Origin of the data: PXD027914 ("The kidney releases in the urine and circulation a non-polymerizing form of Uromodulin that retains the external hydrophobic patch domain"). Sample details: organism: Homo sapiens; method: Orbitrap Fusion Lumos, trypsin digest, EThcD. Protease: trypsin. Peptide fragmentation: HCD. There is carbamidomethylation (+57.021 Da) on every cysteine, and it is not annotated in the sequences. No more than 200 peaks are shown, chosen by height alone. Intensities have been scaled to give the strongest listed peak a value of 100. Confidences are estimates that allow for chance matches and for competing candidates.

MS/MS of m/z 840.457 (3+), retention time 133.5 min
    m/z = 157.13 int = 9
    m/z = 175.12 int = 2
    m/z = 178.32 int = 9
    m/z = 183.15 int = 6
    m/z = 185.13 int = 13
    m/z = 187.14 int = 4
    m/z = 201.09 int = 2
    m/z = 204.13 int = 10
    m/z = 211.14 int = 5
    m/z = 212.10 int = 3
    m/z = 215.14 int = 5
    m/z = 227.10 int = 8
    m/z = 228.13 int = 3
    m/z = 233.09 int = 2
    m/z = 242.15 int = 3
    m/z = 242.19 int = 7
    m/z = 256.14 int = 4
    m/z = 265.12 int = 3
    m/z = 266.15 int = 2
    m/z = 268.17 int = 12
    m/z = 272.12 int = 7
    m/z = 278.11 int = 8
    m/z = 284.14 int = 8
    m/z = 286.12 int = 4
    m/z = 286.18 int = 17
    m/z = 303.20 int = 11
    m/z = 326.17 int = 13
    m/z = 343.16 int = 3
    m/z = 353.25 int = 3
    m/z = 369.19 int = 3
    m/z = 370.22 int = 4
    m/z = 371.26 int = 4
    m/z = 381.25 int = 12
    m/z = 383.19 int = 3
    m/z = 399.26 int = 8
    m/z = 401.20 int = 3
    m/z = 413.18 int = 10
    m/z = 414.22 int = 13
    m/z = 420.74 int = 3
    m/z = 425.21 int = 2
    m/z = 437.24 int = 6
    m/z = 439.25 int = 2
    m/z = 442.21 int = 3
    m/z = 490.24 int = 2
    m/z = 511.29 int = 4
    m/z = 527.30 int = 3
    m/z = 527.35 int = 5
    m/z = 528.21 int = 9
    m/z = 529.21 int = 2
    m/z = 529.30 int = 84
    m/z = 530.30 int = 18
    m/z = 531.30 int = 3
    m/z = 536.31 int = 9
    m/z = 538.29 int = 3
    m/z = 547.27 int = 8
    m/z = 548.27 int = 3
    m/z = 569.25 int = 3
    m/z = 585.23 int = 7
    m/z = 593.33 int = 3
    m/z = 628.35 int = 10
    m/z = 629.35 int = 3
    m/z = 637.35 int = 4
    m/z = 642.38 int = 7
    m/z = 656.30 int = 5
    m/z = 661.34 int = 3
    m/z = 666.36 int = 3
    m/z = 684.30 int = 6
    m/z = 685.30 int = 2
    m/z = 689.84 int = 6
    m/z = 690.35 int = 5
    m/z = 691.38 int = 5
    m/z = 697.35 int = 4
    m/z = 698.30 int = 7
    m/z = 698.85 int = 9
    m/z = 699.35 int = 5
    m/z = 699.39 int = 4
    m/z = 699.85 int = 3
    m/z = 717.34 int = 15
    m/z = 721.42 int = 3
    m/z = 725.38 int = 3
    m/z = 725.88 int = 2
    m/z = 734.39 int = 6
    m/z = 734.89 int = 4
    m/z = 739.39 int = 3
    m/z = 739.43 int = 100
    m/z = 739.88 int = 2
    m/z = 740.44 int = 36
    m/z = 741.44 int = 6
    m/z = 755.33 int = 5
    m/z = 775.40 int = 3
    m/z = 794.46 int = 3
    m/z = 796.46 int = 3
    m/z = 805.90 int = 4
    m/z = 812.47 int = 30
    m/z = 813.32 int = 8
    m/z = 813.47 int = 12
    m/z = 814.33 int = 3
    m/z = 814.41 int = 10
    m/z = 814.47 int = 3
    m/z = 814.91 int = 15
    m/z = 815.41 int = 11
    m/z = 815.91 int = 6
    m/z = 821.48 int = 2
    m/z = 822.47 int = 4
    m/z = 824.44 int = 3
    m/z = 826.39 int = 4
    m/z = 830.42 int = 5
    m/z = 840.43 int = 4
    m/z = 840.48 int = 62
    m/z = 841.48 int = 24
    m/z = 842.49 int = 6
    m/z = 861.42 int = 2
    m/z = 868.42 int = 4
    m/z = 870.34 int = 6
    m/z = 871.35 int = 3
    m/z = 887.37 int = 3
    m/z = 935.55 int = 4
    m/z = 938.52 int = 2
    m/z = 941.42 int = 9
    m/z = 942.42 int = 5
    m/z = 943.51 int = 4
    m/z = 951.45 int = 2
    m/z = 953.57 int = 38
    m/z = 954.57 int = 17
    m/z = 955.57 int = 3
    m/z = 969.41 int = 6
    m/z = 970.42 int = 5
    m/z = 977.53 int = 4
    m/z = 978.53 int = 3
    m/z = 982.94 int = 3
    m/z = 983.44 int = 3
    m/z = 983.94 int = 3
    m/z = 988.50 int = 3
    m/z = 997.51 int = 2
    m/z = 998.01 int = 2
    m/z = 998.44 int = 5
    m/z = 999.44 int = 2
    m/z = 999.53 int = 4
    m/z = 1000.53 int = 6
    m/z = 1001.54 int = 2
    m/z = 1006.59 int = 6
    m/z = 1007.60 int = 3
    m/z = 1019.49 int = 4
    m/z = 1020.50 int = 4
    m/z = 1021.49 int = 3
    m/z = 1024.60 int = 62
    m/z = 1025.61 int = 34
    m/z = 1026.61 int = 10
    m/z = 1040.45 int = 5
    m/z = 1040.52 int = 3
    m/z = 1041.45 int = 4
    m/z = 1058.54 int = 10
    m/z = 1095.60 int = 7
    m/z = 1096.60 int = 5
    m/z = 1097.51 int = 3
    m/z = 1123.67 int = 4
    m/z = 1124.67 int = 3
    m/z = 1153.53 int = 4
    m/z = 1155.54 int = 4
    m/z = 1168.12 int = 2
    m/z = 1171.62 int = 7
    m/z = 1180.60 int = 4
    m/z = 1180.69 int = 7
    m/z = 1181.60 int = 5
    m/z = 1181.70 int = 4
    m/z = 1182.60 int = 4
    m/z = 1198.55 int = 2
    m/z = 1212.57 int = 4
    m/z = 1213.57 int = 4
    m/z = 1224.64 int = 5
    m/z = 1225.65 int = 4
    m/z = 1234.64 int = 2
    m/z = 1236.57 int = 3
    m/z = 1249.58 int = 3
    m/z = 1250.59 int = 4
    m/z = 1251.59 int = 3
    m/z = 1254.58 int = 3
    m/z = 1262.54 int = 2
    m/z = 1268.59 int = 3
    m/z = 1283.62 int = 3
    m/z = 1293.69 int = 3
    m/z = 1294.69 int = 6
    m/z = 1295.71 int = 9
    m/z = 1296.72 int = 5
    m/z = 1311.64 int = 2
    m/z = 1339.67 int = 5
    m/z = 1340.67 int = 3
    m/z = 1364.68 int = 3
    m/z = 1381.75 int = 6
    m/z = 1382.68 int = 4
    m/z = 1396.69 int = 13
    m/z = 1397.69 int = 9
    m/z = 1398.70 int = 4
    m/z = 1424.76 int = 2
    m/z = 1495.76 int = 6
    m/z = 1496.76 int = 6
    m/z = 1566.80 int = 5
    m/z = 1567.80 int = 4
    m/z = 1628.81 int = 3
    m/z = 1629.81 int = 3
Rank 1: LATLKPGMPWEDGVALTPLPEVGK
Probability correct: 0.99
Alternatives: none found
PTMs: none; Chemical formula: C116H187N27O33S; Theoretical neutral mass: 2518.3505 Da; Cleavages seen: 17 of 23; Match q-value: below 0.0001; Observed mass: 2518.349 Da; Order not shown by the fragments: L1-A2, P6-M8, P9-W10, P20-E21, G23-K24
Annotated peaks:
a2+	157.13
internal PL-CO	183.15
b2+	185.13
internal TL-CO	187.14
y2+	204.13
internal PL	211.14
internal TL	215.14
internal PE	227.10
internal GVA	228.13
internal LK	242.19
y5-H2O++	256.14
b3-H2O+	268.17
internal DGV	272.12
internal PW	284.14
internal PGM	286.12
b3+	286.18
y3+	303.20
internal PEV	326.17
internal DGVA	343.16
y7++	370.22
a4+	371.26
b4-H2O+	381.25
internal PEVG	383.19
b4+	399.26
internal PWE	413.18
internal KPGM	414.22
y8++	420.74
internal PLPE	437.24
internal LPEV	439.25
y5-H2O+	511.29
b5+	527.35
internal PWED	528.21
internal PWED 13C	529.21
y5+	529.30
y5+ 13C	530.30
y5+ 13C2	531.30
internal PLPEV	536.31
internal PGMPW	569.25
internal PWEDG	585.23
internal PLPEVG	593.33
y6+	642.38
b12-H2O++	661.34
internal PWEDGV	684.30
internal PWEDGV 13C	685.30
b13-H2O++	689.84
b13-H2O++ 13C	690.35
internal PGMPWE	698.30
b13++	698.85
b13++ 13C	699.35
b13++ 13C2	699.85
y7-H2O+	721.42
y7+	739.43
y7+ 13C	740.44
y7+ 13C2	741.44
b8-H2O+	794.46
b8+	812.47
b8+ 13C	813.47
b8+ 13C2	814.47
y8-H2O+	822.47
y9-H2O+	935.55
y9+	953.57
y9+ 13C	954.57
y9+ 13C2	955.57
y19-NH3++	988.50
y10-H2O+	1006.59
y10-H2O+ 13C	1007.60
y10+	1024.60
y10+ 13C	1025.61
y10+ 13C2	1026.61
b10+	1095.60
b10+ 13C	1096.60
y11+	1123.67
y11+ 13C	1124.67
y22++	1168.12
y12+	1180.69
y12+ 13C	1181.70
b11+	1224.64
b11+ 13C	1225.65
y13+	1295.71
y13+ 13C	1296.72
b12+	1339.67
b12+ 13C	1340.67
b13+	1396.69
b13+ 13C	1397.69
y14+	1424.76
b14+	1495.76
b14+ 13C	1496.76
b15+	1566.80
b15+ 13C	1567.80
Likely also present: EYPNVNIQIQAAGSATAPPALTEGTSNLGPMSR [z=4] - y1+ 175.12, y4+ 490.24, y5+ 547.27, y8+ 861.42, y10+ 1019.49, y12+ 1249.58, b13+ 1398.70